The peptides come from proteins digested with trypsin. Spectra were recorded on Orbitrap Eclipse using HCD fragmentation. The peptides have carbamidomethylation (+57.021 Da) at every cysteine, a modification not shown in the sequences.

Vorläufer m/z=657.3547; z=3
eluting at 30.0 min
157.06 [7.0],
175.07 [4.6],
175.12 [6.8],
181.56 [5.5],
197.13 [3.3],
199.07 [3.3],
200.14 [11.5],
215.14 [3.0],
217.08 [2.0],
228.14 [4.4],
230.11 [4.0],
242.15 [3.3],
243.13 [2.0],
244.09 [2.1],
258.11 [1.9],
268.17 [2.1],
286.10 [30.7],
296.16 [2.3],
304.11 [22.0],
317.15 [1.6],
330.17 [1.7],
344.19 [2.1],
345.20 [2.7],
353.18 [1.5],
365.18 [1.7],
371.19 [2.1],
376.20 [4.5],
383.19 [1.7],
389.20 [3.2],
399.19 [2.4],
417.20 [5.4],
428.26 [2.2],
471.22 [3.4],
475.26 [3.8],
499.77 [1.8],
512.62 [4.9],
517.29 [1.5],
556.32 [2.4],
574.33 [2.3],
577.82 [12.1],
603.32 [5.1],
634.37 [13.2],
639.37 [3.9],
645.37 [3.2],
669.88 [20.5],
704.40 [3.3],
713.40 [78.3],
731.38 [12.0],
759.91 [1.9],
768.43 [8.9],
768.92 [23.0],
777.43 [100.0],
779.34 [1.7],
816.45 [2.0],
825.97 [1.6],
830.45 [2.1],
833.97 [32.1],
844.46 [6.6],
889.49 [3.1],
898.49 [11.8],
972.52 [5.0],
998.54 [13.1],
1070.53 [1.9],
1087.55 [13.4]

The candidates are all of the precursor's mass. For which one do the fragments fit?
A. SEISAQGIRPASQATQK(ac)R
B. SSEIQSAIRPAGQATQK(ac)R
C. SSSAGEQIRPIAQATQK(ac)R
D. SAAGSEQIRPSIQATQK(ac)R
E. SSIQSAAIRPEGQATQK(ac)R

B - SSEIQSAIRPAGQATQK(ac)R. In terms of matched b and y ions, the counts are 7 for A, 17 for B, 6 for C, 4 for D and 6 for E.

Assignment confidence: 0.99
Annotation: 157.06 = b2-H2O, 175.07 = b2, 175.12 = y1, 199.07 = internal SE-H2O, 215.14 = internal EI-CO, 217.08 = internal SE, 230.11 = internal TQ, 242.15 = internal IQ, 243.13 = internal EI, 286.10 = b3-H2O, 304.11 = b3, 330.17 = internal SEI, 353.18 = internal EIQ-H2O, 371.19 = internal EIQ, 389.20 = a4, 399.19 = b4-H2O, 417.20 = b4, 428.26 = internal SAIR, 499.77 = y9^2+, 556.32 = y4-H2O, 574.33 = y4, 577.82 = y10^2+, 634.37 = y11^2+, 645.37 = y5, 669.88 = y12^2+, 704.40 = y13-H2O^2+, 713.40 = y13^2+, 768.43 = y14-H2O^2+, 768.92 = y14-NH3^2+, 777.43 = y14^2+, 830.45 = y7, 833.97 = y15^2+, 889.49 = y16-H2O^2+, 898.49 = y16^2+, 972.52 = b9, 998.54 = y9